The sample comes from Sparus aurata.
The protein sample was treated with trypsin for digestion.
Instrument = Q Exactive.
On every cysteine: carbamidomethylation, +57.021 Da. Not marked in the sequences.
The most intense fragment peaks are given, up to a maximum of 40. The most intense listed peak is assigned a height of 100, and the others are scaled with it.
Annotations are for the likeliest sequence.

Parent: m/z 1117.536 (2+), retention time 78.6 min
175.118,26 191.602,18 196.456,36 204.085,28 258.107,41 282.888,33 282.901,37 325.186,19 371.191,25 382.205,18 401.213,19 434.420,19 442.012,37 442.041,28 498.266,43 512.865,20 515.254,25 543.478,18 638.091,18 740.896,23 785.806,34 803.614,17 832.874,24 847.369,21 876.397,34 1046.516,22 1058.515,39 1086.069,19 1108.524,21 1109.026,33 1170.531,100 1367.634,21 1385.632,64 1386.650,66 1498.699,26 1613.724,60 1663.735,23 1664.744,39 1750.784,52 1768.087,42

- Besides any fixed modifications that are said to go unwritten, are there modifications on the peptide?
  The answer is no.

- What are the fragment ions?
  1170.531,y10+
1385.632,y12+
1613.724,y14+
1750.784,y15+
258.107,b2+
1109.026,p-NH3++
175.118,y1+
1498.699,y13+
371.191,b3+
515.254,y4+
1046.516,b9-H2O+
1108.524,p-H2O++
325.186,int(PNI)
401.213,y3+

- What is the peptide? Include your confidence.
  EQIIHDLSQPNISEDNPER
Certainty: 99%
Close rivals: none

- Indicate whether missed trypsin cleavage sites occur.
  No missed sites.

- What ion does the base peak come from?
  The ion observed at m/z 1170.531 is y10+. It represents the last 10 residues (PNISEDNPER), charge 1+.

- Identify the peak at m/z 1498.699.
  The signal at m/z 1498.699 corresponds to y13+, namely the last 13 residues (LSQPNISEDNPER), charge 1+.